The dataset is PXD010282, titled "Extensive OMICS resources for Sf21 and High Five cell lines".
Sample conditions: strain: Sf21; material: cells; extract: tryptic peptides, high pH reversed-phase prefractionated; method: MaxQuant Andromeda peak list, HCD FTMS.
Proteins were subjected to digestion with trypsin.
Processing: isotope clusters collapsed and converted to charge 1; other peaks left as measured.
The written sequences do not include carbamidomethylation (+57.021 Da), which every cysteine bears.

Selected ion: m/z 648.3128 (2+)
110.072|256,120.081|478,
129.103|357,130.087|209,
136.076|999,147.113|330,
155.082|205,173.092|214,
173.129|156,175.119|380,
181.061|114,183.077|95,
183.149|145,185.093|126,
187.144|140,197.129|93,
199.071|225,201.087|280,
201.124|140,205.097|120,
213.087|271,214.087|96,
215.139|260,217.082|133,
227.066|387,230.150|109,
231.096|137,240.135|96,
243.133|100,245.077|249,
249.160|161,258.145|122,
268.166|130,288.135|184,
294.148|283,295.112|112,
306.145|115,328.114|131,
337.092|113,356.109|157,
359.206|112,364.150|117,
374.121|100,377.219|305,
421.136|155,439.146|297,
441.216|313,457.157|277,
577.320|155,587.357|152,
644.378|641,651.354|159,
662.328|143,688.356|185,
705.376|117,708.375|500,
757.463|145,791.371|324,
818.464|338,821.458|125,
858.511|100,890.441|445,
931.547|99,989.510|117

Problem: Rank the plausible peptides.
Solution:
- EDETIGPIFM(ox)K (99%)

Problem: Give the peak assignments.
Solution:
120.081 immonium F
129.103 y1-18
130.087 y1-17
147.113 y1
217.082 a2
227.066 b2-18
230.150 y2-64
245.077 b2
268.166 int IGP
294.148 y2
356.109 b3-18
374.121 b3
377.219 y3-64
441.216 y3
457.157 b4-18
587.357 y5-64
644.378 y6-64
651.354 y5
708.375 y6
757.463 y7-64
821.458 y7
858.511 y8-64

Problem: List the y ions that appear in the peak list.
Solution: y1, y2, y3, y5, y6 and y7.

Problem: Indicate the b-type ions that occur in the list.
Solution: b2 and b3.

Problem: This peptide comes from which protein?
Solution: Cell adhesion molecule Dscam2 isoform X1 (LOC118265174, A0A9R0EA21, Spodoptera frugiperda), residues 21 to 31; the same sequence is also encoded elsewhere (other genes: 1).